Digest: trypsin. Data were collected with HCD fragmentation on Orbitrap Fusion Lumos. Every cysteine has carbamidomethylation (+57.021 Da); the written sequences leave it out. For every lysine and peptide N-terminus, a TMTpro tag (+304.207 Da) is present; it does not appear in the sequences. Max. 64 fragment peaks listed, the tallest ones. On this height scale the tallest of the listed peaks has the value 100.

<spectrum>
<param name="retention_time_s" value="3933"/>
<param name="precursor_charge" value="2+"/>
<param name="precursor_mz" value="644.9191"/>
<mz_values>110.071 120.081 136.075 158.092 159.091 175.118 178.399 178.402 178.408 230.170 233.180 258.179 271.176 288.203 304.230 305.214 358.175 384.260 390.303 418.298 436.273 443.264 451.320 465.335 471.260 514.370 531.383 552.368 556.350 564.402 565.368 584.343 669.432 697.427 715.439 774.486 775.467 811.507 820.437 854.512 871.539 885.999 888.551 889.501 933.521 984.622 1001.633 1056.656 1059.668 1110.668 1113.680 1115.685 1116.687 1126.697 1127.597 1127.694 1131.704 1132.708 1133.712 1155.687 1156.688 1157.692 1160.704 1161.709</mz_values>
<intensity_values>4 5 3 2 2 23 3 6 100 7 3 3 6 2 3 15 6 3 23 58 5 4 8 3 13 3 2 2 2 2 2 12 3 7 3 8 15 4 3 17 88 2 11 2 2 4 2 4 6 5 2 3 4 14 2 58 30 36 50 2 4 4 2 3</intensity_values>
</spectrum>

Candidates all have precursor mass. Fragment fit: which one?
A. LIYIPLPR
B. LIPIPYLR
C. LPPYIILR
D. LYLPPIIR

C, sequence LPPYIILR. The counts of b and y ions that match are 5 for A, 7 for B, 10 for C and 7 for D.

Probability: 99%
Assigned peaks: immonium Y = 136.075, y1-NH3 = 158.092, y1 = 175.118, y2-NH3 = 271.176, y2 = 288.203, tag ion = 305.214, int. PPY = 358.175, y3-NH3 = 384.260, a1 = 390.303, b1 = 418.298, y7 2+ = 436.273, int. PPYI = 471.260, y4 = 514.370, int. PPYII = 584.343, int. PPYIIL = 697.427, y6 = 774.486, b4 = 775.467, y7-NH3 = 854.512, y7 = 871.539, b5 = 888.551, b6 = 1001.633